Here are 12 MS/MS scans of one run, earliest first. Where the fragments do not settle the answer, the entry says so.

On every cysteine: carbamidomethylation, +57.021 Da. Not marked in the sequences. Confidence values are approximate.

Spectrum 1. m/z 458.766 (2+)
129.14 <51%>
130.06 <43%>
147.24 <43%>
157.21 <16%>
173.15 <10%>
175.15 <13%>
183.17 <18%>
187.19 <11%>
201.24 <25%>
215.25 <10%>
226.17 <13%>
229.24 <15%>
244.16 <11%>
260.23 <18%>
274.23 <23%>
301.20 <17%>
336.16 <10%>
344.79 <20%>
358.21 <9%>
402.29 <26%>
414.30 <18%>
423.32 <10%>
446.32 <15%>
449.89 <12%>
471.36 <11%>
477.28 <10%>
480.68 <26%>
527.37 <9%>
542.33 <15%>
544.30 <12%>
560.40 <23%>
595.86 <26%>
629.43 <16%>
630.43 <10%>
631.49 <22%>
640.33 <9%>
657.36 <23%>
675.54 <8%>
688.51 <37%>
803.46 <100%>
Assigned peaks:
y1 +K 147.24
y2 +I 260.23
y3 +W 446.32
y4 +N 560.40
y5 +K 688.51
y5++ 344.79
y6 +D 803.46
y6++ 402.29
b2 +ID 229.24
b4 +KN 471.36
b5 +W 657.36
y1-H2O 129.14
b5-NH3 640.33
a2 201.24
a5 629.43
precursor-H2O++ 449.89
ID: IDKNWIK
Conf.: almost certain
Could also be: none in contention
Mods: none
Formula: C43H69N11O11
Calculated mass: 915.5178 Da
Explained intensity: 54%
Bond coverage: 6 of 6

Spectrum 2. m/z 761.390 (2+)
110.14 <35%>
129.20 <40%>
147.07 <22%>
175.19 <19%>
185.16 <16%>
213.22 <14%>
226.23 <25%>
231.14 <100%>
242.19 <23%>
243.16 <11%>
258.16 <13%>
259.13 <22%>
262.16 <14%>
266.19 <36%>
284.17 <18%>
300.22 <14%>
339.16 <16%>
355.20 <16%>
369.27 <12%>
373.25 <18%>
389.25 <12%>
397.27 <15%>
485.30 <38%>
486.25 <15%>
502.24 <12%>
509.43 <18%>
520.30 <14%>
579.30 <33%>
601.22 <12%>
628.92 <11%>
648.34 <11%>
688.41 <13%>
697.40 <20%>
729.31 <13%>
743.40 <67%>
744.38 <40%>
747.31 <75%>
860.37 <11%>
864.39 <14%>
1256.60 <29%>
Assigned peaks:
y1 +K 147.07
y2 +D 262.16
y6 747.31
y7 +L 860.37
y11 1256.60
y11++ 628.92
y12++ +H 697.40
b2 +KH 266.19
y1-H2O 129.20
y6-H2O 729.31
b12++ or y12-H2O++ 688.41
immonium H 110.14
ID: KHPADILPQEMDK
Conf.: almost certain
Could also be: none in contention
Mods: none
Formula: C66H108N18O21S
Calculated mass: 1520.7657 Da
Explained intensity: 33%
Bond coverage: 6 of 12

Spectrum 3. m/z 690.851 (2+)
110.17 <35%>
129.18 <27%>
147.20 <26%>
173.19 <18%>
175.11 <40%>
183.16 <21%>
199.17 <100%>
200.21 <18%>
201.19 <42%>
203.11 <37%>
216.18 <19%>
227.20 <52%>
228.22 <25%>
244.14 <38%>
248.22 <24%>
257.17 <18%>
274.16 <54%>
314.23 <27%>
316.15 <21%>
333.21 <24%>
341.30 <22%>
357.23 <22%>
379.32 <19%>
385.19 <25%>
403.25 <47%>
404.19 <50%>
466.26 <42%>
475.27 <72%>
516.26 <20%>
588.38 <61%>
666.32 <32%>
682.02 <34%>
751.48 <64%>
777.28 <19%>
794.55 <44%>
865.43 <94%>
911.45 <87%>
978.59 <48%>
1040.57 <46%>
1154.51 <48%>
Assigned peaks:
y1 +R 175.11
y3 +GT 333.21
y4 +A 404.19
y5 +A 475.27
y6 +I 588.38
y7 +Y 751.48
y8 +C 911.45
y9 +E 1040.57
y10 +N 1154.51
b2 +LL 227.20
b3 +N 341.30
y3-NH3 316.15
a2 199.17
precursor-H2O++ 682.02
ID: LLNECYIAAGTR
Conf.: almost certain
Could also be: none in contention
Mods: only the fixed ones
Formula: C59H97N17O19S
Calculated mass: 1379.6867 Da
Explained intensity: 46%
Bond coverage: 9 of 11
Species: Salmonella phage

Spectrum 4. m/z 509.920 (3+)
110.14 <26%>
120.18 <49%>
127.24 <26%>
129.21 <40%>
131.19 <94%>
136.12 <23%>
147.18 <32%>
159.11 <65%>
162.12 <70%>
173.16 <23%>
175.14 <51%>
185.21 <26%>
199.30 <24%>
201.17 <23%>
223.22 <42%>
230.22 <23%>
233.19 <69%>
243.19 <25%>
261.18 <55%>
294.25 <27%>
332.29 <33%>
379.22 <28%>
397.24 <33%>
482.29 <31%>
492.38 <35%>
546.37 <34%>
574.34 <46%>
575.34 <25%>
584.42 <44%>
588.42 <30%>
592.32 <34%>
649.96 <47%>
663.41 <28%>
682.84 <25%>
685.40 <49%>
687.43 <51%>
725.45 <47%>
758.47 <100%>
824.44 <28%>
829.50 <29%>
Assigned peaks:
y1 +K 147.18
y5 588.42
y6 +H 725.45
y7 +V 824.44
y10++ +EDV 584.42
y11++ +M 649.96
y12++ +A 685.40
b2 +SA 159.11
b3 +A 230.22
y1-H2O 129.21
a2 131.19
immonium H 110.14
ID: SAAMEDVVHALQEK
Conf.: almost certain
Could also be: none in contention
Mods: none
Formula: C64H106N18O23S
Calculated mass: 1526.7399 Da
Explained intensity: 33%
Bond coverage: 7 of 13

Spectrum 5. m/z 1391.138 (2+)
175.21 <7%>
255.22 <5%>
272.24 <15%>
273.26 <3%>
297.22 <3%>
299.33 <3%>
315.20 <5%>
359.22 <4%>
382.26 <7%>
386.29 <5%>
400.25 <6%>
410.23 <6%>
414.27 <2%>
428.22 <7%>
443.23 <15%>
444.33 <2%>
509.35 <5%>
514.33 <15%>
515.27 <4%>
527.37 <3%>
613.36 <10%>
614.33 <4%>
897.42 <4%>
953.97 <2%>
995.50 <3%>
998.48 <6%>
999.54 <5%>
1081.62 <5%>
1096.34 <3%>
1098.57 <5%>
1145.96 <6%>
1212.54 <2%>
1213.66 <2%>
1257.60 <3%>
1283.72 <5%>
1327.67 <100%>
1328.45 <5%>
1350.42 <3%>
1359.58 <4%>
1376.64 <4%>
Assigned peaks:
y1 +R 175.21
y2 +P 272.24
y3 +N 386.29
y4 +G 443.23
y5 +A 514.33
y6 +V 613.36
y9 +GNI 897.42
y10 +T 998.48
b4 315.20
b5 +I 428.22
b6 +V 527.37
b7 +S 614.33
y2-NH3 255.22
b4-H2O 297.22
b5-H2O 410.23
b6-H2O 509.35
a5 400.25
y4 isotope 444.33
y5 isotope 515.27
ID: EAGGIVSDFTGGHNYMM[+15.9949]TGNIVAGNPR
Conf.: about even
Could also be: EAGGIVSDFTGGHNYM[+15.9949]MTGNIVAGNPR (about even)
Positional isomers that this scan does not fully resolve.

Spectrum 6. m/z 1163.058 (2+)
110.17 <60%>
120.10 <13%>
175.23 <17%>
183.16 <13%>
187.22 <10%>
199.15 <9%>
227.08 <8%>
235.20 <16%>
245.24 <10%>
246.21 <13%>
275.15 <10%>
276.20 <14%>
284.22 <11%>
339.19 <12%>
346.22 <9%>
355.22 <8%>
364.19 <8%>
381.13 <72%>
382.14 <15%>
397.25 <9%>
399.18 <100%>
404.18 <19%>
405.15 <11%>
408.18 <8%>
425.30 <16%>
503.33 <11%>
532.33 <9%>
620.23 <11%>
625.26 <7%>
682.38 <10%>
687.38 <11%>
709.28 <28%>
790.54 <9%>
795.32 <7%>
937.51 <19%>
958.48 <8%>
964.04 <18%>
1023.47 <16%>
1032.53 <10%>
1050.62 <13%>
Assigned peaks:
y1 +R 175.23
y2 +A 246.21
y6 620.23
y8 +GL 790.54
y9 +F 937.51
y10 +I 1050.62
y18++ 964.04
b3 +NFH 399.18
b5 +PE 625.26
b6 +G 682.38
b7 +L 795.32
b8 +Y 958.48
b2-NH3 245.24
b3-H2O 381.13
y19++ or y10-H2O 1032.53
immonium H 110.17
immonium F 120.10
ID: NFHPEGLYSTEIFGLTGSEAR
Conf.: almost certain
Could also be: none in contention
Mods: none
Formula: C104H153N27O34
Calculated mass: 2324.1073 Da
Explained intensity: 59%
Bond coverage: 11 of 20
Species: Salmonella phage

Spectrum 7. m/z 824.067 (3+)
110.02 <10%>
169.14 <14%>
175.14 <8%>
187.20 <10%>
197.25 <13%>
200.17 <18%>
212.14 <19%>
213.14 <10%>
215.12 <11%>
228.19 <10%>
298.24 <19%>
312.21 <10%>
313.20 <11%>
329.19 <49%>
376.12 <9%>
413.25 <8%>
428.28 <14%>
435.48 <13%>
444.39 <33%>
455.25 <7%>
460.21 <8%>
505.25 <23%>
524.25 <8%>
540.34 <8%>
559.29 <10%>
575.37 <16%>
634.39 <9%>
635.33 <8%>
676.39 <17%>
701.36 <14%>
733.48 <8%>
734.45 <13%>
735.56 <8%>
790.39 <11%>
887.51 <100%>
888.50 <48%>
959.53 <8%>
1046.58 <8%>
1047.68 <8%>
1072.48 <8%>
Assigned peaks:
y1 +R 175.14
y3 +PG 329.19
y4 +V 428.28
y5 +F 575.37
y6 +T 676.39
y7 +N 790.39
y8 +P 887.51
b4 413.25
y3-NH3 312.21
b3-H2O 298.24
y2-NH3 or y4++ 215.12
y8++ or b8++ 444.39
y8 isotope 888.50
ID: DSIPVPDYEPNADGIPNTFVPGR
Conf.: highly likely
Could also be: none in contention
Mods: none
Formula: C110H164N28O37
Calculated mass: 2469.1812 Da
Explained intensity: 54%
Bond coverage: 8 of 22

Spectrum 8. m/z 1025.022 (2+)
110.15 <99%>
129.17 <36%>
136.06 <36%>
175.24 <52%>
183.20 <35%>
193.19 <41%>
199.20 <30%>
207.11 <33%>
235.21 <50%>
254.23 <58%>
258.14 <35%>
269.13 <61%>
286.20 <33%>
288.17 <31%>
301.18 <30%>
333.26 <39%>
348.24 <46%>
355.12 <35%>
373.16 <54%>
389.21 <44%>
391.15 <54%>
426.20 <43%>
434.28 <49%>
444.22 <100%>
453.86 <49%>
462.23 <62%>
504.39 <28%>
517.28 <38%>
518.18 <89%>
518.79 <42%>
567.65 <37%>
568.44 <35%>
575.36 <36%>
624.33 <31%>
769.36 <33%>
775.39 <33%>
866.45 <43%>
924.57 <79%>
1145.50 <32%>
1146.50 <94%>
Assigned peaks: no ion series assigned
ID: no confident match

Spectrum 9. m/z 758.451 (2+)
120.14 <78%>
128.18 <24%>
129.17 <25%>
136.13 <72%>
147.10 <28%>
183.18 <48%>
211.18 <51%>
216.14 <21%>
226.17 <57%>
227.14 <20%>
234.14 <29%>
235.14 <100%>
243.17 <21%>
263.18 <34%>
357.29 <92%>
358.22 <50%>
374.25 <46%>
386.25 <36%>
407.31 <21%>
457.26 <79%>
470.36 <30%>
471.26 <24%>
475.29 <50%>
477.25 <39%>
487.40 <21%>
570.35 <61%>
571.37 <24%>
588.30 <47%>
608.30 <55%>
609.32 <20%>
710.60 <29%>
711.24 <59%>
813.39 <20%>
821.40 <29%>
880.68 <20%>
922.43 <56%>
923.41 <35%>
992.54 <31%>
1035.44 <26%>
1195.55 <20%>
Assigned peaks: no ion series assigned
ID: no reliable match

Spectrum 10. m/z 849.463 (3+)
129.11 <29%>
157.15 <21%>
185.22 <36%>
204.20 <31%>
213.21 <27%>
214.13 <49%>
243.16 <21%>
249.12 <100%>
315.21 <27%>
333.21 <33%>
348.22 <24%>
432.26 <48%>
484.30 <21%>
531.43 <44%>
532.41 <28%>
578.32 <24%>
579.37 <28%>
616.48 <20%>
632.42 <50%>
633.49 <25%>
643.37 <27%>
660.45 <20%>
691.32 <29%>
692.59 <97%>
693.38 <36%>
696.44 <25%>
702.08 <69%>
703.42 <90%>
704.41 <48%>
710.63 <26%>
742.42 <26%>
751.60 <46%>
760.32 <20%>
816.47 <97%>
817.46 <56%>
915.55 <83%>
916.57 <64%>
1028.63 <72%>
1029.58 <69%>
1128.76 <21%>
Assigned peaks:
y2 +GK 204.20
y3 +E 333.21
y4 +V 432.26
y6 +TV 632.42
y7 +A 703.42
y8 +L 816.47
y9 +V 915.55
y10 +I 1028.63
b2 +TM[+15.9949] 249.12
b3 +V 348.22
b5 +DD 578.32
b6 +L 691.32
b11++ 616.48
b13++ +ST 710.63
b14++ +V 760.32
y1-H2O 129.11
y3-H2O 315.21
y5 or b9++ 531.43
y6 isotope 633.49
y7 isotope 704.41
y8 isotope 817.46
ID: TM[+15.9949]VDDLKNQLGSTVIVLATVVEGK
Conf.: almost certain
Could also be: none in contention
Mods: oxidation on M2
Formula: C110H192N28O38S
Calculated mass: 2545.3673 Da
Explained intensity: 57%
Bond coverage: 14 of 23

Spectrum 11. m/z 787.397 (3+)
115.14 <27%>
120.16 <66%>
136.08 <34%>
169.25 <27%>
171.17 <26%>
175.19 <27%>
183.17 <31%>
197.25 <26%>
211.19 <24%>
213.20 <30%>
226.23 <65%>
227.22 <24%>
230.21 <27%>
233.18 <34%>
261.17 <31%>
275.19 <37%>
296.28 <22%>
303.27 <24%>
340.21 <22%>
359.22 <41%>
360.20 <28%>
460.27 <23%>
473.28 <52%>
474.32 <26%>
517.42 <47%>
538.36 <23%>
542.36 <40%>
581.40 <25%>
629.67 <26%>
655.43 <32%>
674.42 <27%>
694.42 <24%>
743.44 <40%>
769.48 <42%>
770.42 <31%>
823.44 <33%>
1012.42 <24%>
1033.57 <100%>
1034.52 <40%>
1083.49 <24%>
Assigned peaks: no ion series assigned
ID: no confident match

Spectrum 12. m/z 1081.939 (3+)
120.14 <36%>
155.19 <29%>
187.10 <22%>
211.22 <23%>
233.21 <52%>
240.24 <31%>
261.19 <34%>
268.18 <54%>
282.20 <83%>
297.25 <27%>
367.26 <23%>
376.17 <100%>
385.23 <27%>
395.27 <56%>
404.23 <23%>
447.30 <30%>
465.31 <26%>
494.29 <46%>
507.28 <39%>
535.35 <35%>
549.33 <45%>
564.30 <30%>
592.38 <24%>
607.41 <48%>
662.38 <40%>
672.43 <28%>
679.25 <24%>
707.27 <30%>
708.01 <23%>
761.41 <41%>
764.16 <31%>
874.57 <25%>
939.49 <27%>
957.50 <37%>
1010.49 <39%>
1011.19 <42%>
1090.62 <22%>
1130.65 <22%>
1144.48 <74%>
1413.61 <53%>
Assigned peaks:
y4 404.23
y10 1130.65
y13 +PDA 1413.61
y13++ 707.27
y14++ +L 764.16
y19++ 1010.49
y22++ +PGI 1144.48
b2 +FI 261.19
b3 +D 376.17
b10 957.50
y2-NH3 187.10
b7-H2O 672.43
b10-H2O 939.49
a2 233.21
a4 447.30
immonium F 120.14
ID: FIDVGTGPGLPGIPLAIVLPDAHFTLLDSLGK
Conf.: highly likely
Could also be: none in contention
Mods: none
Formula: C153H243N35O42
Calculated mass: 3242.7955 Da
Explained intensity: 43%
Bond coverage: 8 of 31

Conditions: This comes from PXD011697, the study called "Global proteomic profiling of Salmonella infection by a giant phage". Organism(s): Salmonella phage SPN3US. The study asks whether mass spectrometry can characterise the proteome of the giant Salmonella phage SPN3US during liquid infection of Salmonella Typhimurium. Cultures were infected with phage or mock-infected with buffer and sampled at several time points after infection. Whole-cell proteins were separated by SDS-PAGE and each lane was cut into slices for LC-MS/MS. Sample details: material: cells; medium: M9CA medium with glucose. The proteins had been digested by trypsin. Instrument of acquisition: Orbitrap Fusion Lumos. Expect fragment mass errors of up to 0.5 m/z.